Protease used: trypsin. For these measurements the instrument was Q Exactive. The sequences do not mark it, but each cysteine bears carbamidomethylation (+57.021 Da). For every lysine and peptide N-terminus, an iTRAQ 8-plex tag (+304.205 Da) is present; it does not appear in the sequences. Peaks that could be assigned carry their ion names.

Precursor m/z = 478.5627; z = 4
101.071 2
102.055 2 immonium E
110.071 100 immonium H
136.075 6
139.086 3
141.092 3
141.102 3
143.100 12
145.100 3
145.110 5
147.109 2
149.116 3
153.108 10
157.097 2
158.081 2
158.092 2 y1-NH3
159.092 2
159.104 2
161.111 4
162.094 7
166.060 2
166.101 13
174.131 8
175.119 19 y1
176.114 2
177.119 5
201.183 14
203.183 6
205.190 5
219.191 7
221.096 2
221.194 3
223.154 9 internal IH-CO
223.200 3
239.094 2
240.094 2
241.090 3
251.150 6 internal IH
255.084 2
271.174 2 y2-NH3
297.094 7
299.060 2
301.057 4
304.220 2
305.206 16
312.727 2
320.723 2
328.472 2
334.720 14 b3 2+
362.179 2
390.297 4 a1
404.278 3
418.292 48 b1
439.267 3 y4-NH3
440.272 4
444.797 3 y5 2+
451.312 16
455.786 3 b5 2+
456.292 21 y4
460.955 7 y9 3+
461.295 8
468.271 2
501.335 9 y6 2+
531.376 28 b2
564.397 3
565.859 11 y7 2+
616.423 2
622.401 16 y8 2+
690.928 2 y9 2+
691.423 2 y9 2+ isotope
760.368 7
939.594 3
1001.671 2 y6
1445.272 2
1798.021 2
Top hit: LIHLEIKPAIR
Confidence in the match: 0.99
Molecular formula: C75[13C]14H155N23[15N]2O20 | Calculated monoisotopic mass: 1910.2291 Da | Error: -3.8 ppm | Bond coverage: 8 of 10 | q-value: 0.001 | Residues whose order the peaks leave open: P8-I10